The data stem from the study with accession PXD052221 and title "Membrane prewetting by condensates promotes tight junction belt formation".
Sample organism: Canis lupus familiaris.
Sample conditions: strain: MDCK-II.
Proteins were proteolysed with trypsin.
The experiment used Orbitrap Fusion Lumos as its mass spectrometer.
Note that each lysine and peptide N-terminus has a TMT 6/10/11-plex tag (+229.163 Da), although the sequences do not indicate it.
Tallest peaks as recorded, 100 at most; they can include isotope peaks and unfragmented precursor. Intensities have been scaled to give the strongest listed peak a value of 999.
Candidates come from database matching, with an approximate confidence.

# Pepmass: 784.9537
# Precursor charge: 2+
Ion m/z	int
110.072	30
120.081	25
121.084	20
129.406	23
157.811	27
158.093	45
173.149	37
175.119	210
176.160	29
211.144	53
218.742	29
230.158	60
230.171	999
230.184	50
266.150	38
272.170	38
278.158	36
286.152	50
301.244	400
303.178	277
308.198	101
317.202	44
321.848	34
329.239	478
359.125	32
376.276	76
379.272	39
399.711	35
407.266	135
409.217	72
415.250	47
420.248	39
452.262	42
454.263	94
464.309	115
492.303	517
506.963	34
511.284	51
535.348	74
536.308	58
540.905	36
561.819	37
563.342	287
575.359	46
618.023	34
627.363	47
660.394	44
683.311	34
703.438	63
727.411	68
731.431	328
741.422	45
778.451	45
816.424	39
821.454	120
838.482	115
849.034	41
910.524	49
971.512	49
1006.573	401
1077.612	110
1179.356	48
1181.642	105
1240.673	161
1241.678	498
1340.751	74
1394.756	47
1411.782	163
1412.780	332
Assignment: VYAPAPPLVEQR
How sure: 99%
Mods: only the fixed ones
Chemical formula: C70[13C]4H118N17[15N]O19
Cleavages seen: 8 of 11
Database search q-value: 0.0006
Protein match: Desmoglein 3 (DSG2, A0A8C0SF49)
Residues: 977-988
Neutral mass: 1567.893 Da
Order not shown by the fragments: P7-E10
Fragment ions: y1 175.12; y2 303.18; y6 741.42; y7 838.48; y9 1006.57; y10 1077.61; y11 1240.67; b1 329.24; b2 492.30; b3 563.34; b4 660.39; b5 731.43; y1-NH3 158.09; y2-NH3 286.15; y7-NH3 821.45; a1 301.24; a2 464.31; a3 535.35; a5 703.44; internal-PL 211.14; internal-PAP 266.15; internal-PPL 308.20; internal-PPLV 407.27; internal-PPLVE 536.31; internal-PAPPLV 575.36; cleaved tag 230.17